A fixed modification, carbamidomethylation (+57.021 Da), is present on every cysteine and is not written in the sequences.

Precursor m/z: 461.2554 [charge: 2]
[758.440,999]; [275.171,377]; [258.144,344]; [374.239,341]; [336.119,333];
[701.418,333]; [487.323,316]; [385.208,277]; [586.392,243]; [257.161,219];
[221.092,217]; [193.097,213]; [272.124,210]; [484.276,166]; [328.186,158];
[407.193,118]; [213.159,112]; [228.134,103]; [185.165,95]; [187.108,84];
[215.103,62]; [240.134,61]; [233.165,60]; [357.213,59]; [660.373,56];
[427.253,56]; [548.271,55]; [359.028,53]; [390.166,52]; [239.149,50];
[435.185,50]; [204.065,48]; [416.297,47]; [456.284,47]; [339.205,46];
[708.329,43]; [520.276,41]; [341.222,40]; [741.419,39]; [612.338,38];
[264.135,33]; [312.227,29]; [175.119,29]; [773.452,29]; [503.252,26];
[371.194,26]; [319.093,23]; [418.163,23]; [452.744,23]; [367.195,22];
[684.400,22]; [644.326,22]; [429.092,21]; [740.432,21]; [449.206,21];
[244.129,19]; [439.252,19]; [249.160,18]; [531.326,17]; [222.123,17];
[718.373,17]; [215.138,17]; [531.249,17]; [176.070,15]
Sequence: YGDVLVQK - high
Elemental formula: C42H68N10O13
Matched intensity: 81%
Cleavages seen: 6 of 7
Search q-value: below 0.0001
Observed mass: 920.496 Da
Assignments: internal VL-28 at 185.165 | internal DV-28 at 187.108 | a2 at 193.097 | internal VL at 213.159 | internal DV at 215.103 | b2 at 221.092 | internal VQ at 228.134 | y2-18 at 257.161 | y2-17 at 258.144 | internal GDV at 272.124 | y2 at 275.171 | internal VLV at 312.227 | internal DVL at 328.186 | b3 at 336.119 | y3-17 at 357.213 | y3 at 374.239 | internal GDVL at 385.208 | a4 at 407.193 | internal DVLV at 427.253 | b4 at 435.185 | p-17^2+ at 452.744 | y4 at 487.323 | a5 at 520.276 | b5 at 548.271 | y5 at 586.392 | y6 at 701.418 | y7-18 at 740.432 | y7-17 at 741.419 | y7 at 758.440

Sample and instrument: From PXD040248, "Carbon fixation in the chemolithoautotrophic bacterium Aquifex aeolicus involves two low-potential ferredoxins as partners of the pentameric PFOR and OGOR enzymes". Biological source: Aquifex aeolicus. The sample was digested using trypsin. Acquisition details: instrument Q Exactive, fragmentation HCD.